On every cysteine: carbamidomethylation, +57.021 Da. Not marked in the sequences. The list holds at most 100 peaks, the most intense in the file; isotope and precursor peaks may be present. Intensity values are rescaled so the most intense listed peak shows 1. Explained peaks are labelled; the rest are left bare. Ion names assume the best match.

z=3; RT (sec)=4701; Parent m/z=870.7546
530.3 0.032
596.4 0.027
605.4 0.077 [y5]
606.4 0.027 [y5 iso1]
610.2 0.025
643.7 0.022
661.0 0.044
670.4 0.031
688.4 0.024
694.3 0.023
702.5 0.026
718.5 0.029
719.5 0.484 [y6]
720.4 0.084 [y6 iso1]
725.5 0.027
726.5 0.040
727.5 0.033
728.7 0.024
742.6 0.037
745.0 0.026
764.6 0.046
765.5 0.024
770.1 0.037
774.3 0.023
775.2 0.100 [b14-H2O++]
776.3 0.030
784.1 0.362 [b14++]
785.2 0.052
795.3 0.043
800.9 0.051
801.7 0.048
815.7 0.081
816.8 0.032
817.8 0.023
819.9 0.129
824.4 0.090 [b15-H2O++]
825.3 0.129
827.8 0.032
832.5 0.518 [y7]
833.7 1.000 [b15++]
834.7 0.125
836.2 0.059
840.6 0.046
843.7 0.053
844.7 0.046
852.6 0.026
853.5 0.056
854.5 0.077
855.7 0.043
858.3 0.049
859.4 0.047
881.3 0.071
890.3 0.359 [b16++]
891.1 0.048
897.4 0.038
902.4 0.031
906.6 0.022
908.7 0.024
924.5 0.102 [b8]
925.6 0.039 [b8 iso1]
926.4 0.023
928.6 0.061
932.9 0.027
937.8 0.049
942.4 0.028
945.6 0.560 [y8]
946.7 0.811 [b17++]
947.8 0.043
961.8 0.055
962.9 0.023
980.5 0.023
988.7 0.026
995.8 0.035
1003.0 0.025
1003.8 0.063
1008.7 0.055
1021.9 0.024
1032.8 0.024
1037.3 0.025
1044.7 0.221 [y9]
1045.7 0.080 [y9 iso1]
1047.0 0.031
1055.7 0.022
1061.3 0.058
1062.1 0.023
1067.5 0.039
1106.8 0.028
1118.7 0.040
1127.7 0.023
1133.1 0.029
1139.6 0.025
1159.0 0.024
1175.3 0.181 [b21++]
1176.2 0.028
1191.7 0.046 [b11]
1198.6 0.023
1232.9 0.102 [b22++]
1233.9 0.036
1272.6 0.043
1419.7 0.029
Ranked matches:
- TDM(ox)ESSKEPGLFDLVIINDDLDK [99%]
Modified residues: oxidation on M3 | Molecular formula: C112H180N26O43S | Calculated mass: 2609.2418 Da | Intensity explained: 62% | Backbone bonds with an ion: 9 of 22 | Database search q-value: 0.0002 | Protein: Guanylate kinase (Guk1, Q64520)

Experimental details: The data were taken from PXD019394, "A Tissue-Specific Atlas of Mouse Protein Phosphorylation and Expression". In terms of species, the sample is from Mus musculus. Part of a tissue atlas of mouse protein expression and phosphorylation across nine tissues. These runs hold brain protein expression profiled by GeLC-MS, with 12 gel slices, and testis phosphoproteome profiled by SCX fractionation and IMAC enrichment, with 12 fractions each injected twice. Recorded for this sample: run type: fraction series; material: brain; extract: whole proteome, in-gel tryptic digest; fraction: 11. Peptides were produced with trypsin as the protease. Instrument = LTQ Orbitrap; fragmentation = CID. Fragment tolerance: 0.5 m/z.